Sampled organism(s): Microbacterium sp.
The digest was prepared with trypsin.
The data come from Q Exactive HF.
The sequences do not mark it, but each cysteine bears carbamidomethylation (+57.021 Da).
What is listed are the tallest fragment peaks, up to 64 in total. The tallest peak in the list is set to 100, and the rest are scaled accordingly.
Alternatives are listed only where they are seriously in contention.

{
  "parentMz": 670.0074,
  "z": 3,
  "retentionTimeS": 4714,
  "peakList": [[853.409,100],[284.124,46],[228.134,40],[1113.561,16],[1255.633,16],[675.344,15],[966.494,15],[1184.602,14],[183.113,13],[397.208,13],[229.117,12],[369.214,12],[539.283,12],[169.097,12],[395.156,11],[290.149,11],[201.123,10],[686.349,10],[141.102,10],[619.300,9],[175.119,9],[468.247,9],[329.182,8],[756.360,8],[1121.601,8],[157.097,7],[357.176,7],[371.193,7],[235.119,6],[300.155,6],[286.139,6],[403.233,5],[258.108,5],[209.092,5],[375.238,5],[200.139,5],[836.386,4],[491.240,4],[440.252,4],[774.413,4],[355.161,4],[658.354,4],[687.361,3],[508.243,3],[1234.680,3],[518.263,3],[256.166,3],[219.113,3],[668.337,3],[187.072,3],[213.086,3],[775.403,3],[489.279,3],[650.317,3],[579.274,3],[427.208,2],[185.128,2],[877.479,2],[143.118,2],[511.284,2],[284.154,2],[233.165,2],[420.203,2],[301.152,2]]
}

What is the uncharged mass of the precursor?
2007.000 Da, calculated as (m/z − 1.00728) × 3.

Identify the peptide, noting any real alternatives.
AGVEPADIAAFIPHQANMR
Confidence: almost certain, 99%
Competing matches: none

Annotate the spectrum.
141.102 = internal PA-CO; 157.097 = internal GV; 169.097 = internal PA; 175.119 = y1; 185.128 = internal IA; 187.072 = internal AD; 200.139 = a3; 201.123 = internal VE-CO; 219.113 = internal AF; 228.134 = b3; 229.117 = internal VE; 235.119 = internal PH; 256.166 = internal IAA; 284.124 = internal PAD; 286.139 = internal GVE; 290.149 = internal AAF; 300.155 = internal ADI; 329.182 = a4; 357.176 = b4; 371.193 = internal ADIA; 397.208 = internal VEPA; 403.233 = internal IAAF; 420.203 = y3; 427.208 = y7^2+; 468.247 = internal PADIA; 491.240 = y4; 539.283 = internal PADIAA; 619.300 = y5; 686.349 = b14-H2O^2+; 756.360 = y6; 836.386 = y7-NH3; 853.409 = y7; 966.494 = y8; 1113.561 = y9; 1184.602 = y10; 1255.633 = y11

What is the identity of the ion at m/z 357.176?
What appears at m/z 357.176 is b4, namely the first 4 residues (AGVE), charge 1+.

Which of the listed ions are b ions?
b3 and b4.